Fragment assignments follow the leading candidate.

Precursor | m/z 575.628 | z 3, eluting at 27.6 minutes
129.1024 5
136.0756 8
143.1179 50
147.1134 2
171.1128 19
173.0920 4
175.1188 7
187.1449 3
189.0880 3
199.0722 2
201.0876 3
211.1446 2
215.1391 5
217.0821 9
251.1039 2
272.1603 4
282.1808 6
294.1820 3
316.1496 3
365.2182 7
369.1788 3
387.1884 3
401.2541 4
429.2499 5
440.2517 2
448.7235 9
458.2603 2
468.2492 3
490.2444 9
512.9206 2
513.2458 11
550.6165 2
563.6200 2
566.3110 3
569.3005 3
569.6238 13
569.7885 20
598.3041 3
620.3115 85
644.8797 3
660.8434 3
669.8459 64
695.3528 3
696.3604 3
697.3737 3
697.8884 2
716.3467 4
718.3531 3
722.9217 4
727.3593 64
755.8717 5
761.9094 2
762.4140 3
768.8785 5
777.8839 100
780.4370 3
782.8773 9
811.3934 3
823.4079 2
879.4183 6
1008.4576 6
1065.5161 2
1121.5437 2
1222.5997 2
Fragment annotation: y1 at 175.1188 | y4 at 490.2444 | y7++ at 448.7235 | y8++ at 513.2458 | y9++ at 569.7885 | y10++ at 620.3115 | y11++ at 669.8459 | y12++ at 727.3593 | y13++ at 777.8839 | b2 at 171.1128 | b3 at 272.1603 | b4 at 387.1884 | y6-NH3 at 716.3467 | y7-NH3 at 879.4183 | y8-NH3 at 1008.4576 | y9-NH3 at 1121.5437 | y10-NH3 at 1222.5997 | y11-H2O++ at 660.8434 | y12-H2O++ at 718.3531 | y13-H2O++ at 768.8785 | b4-H2O at 369.1788 | b5-H2O at 468.2492 | a2 at 143.1179 | parent-H2O+++ at 569.6238 | int LT-CO at 187.1449 | int TD-CO at 189.0880 | int TD-H2O at 199.0722 | int LT at 215.1391 | int TD at 217.0821 | int YS at 251.1039 | int TDV at 316.1496 | immonium Y at 136.0756
Top hit: GLTDVTLEYSRPSMR
Probability: 0.99
Mods: none
Theoretical neutral mass: 1723.8563 Da
Cleavages seen: 9 of 14
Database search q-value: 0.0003
Species: Cellulophaga lytica

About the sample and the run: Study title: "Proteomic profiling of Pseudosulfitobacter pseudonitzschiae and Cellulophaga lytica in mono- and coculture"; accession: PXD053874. Organisms in this study: Cellulophaga lytica and Pseudosulfitobacter pseudonitzschiae. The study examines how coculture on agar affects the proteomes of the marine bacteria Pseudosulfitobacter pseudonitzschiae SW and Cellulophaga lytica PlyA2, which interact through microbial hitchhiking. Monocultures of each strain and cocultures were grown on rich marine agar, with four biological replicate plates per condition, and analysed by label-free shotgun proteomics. Conditions of this sample: material: cells from agar colonies; medium: RMAR agar (1.2% agar). Digestion enzyme: trypsin. Measured on Orbitrap Exploris 480 (HCD).